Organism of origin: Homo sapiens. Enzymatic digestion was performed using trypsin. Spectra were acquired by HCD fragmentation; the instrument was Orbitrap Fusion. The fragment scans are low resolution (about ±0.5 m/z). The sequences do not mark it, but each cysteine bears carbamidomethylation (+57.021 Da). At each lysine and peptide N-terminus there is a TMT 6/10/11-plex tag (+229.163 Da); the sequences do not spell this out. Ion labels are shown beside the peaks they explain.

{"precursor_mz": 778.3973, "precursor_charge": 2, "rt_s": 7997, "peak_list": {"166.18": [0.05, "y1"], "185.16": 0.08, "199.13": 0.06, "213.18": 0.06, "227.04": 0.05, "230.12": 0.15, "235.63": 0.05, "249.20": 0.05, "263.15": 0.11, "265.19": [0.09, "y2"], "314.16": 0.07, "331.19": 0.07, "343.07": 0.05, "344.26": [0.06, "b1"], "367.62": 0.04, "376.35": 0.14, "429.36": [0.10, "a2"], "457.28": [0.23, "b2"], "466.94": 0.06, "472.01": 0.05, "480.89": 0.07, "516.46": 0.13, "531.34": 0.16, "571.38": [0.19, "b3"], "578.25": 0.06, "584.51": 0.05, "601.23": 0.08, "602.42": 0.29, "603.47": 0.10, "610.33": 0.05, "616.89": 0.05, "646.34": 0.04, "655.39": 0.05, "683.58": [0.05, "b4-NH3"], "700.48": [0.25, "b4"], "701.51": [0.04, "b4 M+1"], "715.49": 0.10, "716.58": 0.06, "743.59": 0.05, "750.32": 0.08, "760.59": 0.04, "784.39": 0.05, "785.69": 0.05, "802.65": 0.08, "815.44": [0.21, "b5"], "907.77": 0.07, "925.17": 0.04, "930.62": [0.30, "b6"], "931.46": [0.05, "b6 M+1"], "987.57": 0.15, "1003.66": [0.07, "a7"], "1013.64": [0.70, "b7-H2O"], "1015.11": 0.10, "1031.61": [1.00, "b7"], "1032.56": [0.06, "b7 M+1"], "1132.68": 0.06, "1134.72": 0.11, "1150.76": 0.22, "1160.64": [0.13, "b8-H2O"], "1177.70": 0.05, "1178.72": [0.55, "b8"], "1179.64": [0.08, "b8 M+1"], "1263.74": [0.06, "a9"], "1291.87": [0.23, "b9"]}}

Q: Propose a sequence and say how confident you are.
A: NLNEDDTFLVF
Confidence: 99%